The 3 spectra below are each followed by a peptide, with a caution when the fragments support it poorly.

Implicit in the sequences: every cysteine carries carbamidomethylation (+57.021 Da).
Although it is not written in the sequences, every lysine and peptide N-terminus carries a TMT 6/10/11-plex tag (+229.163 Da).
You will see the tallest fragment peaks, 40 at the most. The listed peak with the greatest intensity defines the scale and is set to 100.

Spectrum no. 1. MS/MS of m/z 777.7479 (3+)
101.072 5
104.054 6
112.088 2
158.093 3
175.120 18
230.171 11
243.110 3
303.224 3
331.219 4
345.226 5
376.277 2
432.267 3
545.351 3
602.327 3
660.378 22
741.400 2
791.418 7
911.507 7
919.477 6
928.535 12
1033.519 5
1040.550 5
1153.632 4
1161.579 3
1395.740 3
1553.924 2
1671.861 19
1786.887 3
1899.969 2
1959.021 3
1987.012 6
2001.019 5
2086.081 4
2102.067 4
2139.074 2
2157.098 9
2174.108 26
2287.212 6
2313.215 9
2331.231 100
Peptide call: TTLDMQNQLEGLRQEVAR (uncertain, 60%); or TTIDMQNQLEGLRQEVAR (uncertain, 40%)
Leucine and isoleucine cannot be told apart here.
Fragment matches (top candidate): 2331.231 parent; 660.378 b4; 1671.861 y14; 175.120 y1; 928.535 y8; 230.171 whole tag; 791.418 b5; 911.507 y8-NH3; 1987.012 b15; 104.054 imm(M); 919.477 b6; 1040.550 y9-NH3; 345.226 y3; 101.072 imm(Q); 1033.519 b7; 2001.019 y17; 331.219 b1; 2086.081 b16; 1153.632 y10-NH3; 432.267 b2; 545.351 b3; 1959.021 a15; 1161.579 b8; 602.327 y5; 1786.887 y15; 1395.740 y12-NH3; 243.110 int. QN; 158.093 y1-NH3; 303.224 a1; 112.088 imm(R-NH3); 741.400 y6-NH3; 1899.969 y16

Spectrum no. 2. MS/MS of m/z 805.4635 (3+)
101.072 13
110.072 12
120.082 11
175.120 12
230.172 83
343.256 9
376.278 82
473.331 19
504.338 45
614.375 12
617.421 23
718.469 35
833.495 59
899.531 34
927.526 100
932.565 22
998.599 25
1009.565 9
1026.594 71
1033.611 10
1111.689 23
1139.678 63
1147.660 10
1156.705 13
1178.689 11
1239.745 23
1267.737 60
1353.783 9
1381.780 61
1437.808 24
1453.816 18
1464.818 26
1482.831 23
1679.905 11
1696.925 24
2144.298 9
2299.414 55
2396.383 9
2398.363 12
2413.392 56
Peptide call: LRGQNEVLQNTVDTLQK (secure, 99%)
Modified residues: only the fixed ones | Theoretical neutral mass: 2413.3695 Da | Explained intensity: 78% | Bonds covered: 12 of 16 | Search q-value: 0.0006 | Protein: Cell division coordinator CpoB (cpoB, Q0K7W7) | Taxon: Cupriavidus necator
Fragment matches: 927.526 b6; 230.172 whole tag; 376.278 y1; 1026.594 b7; 1139.678 b8; 1381.780 b10; 1267.737 b9; 833.495 y5; 504.338 y2; 718.469 y4; 899.531 a6; 1464.818 b11-H2O; 998.599 a7; 1696.925 b13; 617.421 y3; 1111.689 a8; 1482.831 b11; 1239.745 a9; 932.565 y6; 101.072 imm(Q); 1679.905 b13-NH3; 1033.611 y7; 1147.660 y8; 343.256 b1; 1353.783 a10; 1009.565 b7-NH3

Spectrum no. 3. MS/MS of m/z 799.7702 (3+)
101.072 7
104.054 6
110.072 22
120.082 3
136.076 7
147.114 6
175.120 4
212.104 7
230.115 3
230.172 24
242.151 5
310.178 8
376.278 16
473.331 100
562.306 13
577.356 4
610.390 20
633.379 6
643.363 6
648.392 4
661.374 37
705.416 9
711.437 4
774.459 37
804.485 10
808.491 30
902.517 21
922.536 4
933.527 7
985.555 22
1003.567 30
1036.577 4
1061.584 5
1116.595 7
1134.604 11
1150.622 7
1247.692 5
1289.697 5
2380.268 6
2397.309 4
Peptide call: GSTSVLQTMINNNPTHPK (secure, 99%)
Modified residues: only the fixed ones | Theoretical neutral mass: 2396.2888 Da | Explained intensity: 86% | Bonds covered: 14 of 17 | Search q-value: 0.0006 | Protein: Cell division coordinator CpoB (cpoB, Q0K7W7) | Taxon: Cupriavidus necator
Fragment matches: 473.331 y2; 661.374 b5; 774.459 b6; 1003.567 b8; 808.491 y5; 230.172 whole tag; 985.555 b8-H2O; 110.072 imm(H); 902.517 b7; 610.390 y3; 376.278 y1; 562.306 b4; 1134.604 b9; 101.072 imm(Q); 212.104 int. NP; 1116.595 b9-H2O; 1150.622 y8; 633.379 a5; 643.363 b5-H2O; 104.054 imm(M); 242.151 int. LQ; 1247.692 b10; 1036.577 y7; 922.536 y6; 711.437 y4; 2397.309 parent; 230.115 int. QT

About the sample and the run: The sample is from Cupriavidus necator H16. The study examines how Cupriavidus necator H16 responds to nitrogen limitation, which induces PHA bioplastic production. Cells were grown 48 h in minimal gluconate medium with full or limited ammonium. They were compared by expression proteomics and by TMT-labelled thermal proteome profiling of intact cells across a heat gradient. The peptides result from digestion with trypsin. Instrument for these spectra: Q Exactive. Fragment m/z values are singly charged equivalents where a charge could be assigned, and as recorded otherwise.